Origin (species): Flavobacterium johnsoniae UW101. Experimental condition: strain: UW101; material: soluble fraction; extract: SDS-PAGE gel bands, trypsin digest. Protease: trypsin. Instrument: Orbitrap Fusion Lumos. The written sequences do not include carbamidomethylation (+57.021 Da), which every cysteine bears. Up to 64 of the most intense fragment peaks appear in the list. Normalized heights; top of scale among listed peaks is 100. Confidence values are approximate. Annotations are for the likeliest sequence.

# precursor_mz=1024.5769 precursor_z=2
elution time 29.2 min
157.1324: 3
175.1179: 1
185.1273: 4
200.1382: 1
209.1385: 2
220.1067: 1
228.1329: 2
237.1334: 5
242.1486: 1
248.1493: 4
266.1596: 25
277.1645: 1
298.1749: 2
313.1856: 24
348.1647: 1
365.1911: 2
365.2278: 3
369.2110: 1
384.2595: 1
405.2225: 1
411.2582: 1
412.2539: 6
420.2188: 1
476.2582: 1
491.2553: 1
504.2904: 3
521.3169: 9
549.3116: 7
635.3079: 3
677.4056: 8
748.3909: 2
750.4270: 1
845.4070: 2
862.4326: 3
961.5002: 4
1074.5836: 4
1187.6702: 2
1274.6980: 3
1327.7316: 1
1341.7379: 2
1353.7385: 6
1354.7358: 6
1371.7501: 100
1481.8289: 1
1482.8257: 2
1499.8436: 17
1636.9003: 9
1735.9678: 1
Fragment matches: 175.12 y(1) +R | 420.22 y(4) +GST | 491.26 y(5) +A | 635.31 y(7) +GS | 748.39 y(8) +L | 862.43 y(9) +N | 961.50 y(10) +V | 1074.58 y(11) +I | 1187.67 y(12) +L | 1274.70 y(13) +S | 1371.75 y(14) +P | 1499.84 y(15) +K | 750.43 y(15) 2+ | 1636.90 y(16) +H | 1735.97 y(17) +V | 185.13 b(2) +AI | 313.19 b(3) +Q | 412.25 b(4) +V | 549.31 b(5) +H | 677.41 b(6) +K | 845.41 y(9)-NH3 | 1353.74 y(14)-H2O | 1354.74 y(14)-NH3 | 1481.83 y(15)-H2O | 1482.83 y(15)-NH3 | 157.13 a(2) | 384.26 a(4) | 521.32 a(5) | 200.14 int(QV-CO) | 209.14 int(VH-CO) | 228.13 int(QV) | 237.13 int(VH) | 242.15 int(IQ) | 266.16 int(HK) | 298.17 int(PSL) | 365.19 int(QVH) | 365.23 int(VHK) | 411.26 int(PSLI)
Candidate: AIQVHKPSLIVNLGSAGSTR
Reliability: 99%
Mass error: -7.1 ppm | Backbone bonds with an ion: 15 of 19 | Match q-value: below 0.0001 | From protein: Nucleoside phosphorylase-like protein (Fjoh_3241, A5FEW2) | Protein positions: 51-70 | Order not shown by the fragments: A1-I2, G14-S15, G17-T19